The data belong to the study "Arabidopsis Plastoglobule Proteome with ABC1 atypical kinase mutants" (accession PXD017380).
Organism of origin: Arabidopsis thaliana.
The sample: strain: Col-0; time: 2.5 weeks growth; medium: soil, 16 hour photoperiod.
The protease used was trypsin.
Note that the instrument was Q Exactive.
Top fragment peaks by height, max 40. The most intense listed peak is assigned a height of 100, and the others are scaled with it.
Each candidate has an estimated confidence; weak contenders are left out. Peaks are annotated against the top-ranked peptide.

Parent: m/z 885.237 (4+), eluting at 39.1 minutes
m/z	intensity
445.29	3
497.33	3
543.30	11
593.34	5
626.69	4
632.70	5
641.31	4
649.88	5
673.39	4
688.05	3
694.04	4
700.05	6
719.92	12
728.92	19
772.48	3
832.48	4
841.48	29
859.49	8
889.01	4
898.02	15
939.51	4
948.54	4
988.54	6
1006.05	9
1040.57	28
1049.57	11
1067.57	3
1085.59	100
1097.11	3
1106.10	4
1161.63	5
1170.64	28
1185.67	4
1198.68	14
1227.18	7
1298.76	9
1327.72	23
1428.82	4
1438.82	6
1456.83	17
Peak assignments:
673.39: y(6)
859.49: y(8) +SV
988.54: y(9) +E
1085.59: y(10) +P
543.30: y(10)^2
1198.68: y(11) +I
1327.72: y(12) +E
497.33: b(4)
772.48: b(6) +KF
1185.67: b(10)
593.34: b(10)^2
1298.76: b(11) +I
649.88: b(11)^2
1456.83: b(13) +GT
728.92: b(13)^2
841.48: b(15)^2 +PQ
898.02: b(16)^2 +L
948.54: b(17)^2 +T
632.70: b(17)^3
1006.05: b(18)^2 +D
1049.57: b(19)^2 +S
700.05: b(19)^3
1106.10: b(20)^2 +I
1170.64: b(21)^2 +E
1227.18: b(22)^2 +I
1067.57: y(10)-H2O
1438.82: b(13)-H2O
719.92: b(13)-H2O^2
832.48: b(15)-H2O^2
889.01: b(16)-H2O^2
1040.57: b(19)-H2O^2
1097.11: b(20)-H2O^2
1161.63: b(21)-H2O^2
641.31: int. PESVEV
Top candidate: RVQIKFEQGVIGTPQLTDSIEIPESVEVLGQK
Estimated confidence: confident
Mods: none
Share of listed intensity explained: 95%